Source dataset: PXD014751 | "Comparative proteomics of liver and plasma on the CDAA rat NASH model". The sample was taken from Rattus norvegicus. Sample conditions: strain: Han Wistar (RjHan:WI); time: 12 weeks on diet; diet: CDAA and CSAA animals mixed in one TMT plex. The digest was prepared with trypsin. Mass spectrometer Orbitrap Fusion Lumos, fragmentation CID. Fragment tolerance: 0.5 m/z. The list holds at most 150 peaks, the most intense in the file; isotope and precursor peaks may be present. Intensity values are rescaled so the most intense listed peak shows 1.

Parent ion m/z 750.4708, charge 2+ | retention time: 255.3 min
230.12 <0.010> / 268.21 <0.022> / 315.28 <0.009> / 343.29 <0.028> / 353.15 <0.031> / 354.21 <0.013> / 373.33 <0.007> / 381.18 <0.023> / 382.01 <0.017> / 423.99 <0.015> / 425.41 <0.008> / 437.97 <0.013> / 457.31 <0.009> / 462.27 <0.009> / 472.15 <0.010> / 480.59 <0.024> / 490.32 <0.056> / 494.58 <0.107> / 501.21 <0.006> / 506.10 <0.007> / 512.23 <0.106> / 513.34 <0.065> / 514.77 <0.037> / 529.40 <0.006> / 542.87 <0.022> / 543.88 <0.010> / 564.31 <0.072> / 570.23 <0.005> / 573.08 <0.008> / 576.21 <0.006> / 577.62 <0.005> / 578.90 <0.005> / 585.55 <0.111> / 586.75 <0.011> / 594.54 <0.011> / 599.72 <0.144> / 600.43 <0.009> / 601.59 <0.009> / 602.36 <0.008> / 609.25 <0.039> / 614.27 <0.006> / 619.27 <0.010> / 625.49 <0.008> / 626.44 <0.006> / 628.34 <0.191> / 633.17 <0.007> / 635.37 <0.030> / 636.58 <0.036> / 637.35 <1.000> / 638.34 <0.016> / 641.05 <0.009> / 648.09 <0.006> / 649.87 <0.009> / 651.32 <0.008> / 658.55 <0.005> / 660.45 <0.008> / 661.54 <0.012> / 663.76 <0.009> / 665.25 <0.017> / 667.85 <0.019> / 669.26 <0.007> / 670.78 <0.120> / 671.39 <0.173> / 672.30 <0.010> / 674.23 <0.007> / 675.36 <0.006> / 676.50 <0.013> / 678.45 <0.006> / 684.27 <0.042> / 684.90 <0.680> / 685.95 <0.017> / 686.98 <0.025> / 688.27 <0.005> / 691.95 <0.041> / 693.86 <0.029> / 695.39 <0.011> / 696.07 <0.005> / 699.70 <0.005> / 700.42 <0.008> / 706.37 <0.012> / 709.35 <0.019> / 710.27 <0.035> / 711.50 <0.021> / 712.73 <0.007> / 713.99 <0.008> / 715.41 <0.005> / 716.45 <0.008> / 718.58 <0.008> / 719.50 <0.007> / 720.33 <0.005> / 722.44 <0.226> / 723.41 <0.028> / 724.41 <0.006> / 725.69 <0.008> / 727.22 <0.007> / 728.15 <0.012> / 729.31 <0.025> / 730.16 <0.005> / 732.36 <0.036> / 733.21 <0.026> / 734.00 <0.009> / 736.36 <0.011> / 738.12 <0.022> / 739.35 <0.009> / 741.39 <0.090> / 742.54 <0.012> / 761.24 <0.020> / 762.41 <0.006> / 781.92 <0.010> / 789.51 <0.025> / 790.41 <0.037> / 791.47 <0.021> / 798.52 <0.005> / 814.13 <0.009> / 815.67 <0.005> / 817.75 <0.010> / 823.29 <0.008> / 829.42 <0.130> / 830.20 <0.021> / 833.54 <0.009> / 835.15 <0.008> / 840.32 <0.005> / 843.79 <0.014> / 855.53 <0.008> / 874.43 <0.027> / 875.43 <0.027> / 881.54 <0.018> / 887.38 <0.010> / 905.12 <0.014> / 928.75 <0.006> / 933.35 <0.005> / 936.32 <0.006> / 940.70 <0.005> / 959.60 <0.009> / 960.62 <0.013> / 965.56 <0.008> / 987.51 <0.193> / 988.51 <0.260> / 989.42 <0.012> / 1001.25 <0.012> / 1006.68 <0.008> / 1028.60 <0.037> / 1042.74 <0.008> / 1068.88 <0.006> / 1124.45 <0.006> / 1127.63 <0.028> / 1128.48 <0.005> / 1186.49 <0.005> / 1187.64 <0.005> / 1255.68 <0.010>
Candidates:
* [TMT6plex]-LNTIPLFVQLL | probable
Modifications: a TMT 6/10/11-plex tag on the N-terminus; Calculated mass: 1498.9326 Da; Specificity: one end was not made by the enzyme
Peak annotations: y6 (732.36) | y7 (829.42) | b1 (343.29) | b4 (671.39) | b7 (1028.60) | b8 (1127.63) | precursor-18(2+) (741.39) | b4 iso1 (672.30) | b8 iso1 (1128.48)